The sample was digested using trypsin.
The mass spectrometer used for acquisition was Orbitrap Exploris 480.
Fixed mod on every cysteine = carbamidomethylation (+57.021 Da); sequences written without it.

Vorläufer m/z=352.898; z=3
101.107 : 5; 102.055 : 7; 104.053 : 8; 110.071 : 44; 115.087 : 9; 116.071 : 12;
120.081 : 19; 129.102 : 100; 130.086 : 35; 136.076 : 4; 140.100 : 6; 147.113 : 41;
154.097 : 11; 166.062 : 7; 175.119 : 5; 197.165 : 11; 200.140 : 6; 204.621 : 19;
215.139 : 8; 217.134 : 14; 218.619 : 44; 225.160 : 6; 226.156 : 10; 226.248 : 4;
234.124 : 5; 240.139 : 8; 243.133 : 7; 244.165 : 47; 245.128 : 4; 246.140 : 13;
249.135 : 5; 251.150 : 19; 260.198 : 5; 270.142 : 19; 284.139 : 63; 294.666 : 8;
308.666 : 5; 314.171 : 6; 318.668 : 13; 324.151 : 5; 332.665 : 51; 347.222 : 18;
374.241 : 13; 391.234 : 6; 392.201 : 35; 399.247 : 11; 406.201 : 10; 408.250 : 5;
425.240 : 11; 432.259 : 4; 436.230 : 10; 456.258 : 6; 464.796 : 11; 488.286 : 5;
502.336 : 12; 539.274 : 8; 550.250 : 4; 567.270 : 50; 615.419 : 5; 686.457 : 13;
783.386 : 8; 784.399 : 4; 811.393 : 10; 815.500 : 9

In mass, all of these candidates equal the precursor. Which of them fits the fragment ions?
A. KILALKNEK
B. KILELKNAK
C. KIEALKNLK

C. Matched ions (b and y): 4 for A, 4 for B and 10 for C.

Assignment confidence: 99%
Peak annotations:
* 147.113 = y1
* 260.198 = y2
* 374.241 = y3
* 502.336 = y4
* 615.419 = y5
* 686.457 = y6
* 815.500 = y7
* 408.250 = y7++
* 464.796 = y8++
* 399.247 = b7++
* 129.102 = y1-H2O
* 130.086 = y1-NH3
* 225.160 = b2-NH3
* 425.240 = b4-NH3
* 101.107 = a1
* 347.222 = parent-NH3+++
* 314.171 = internal IEA
* 102.055 = imm. E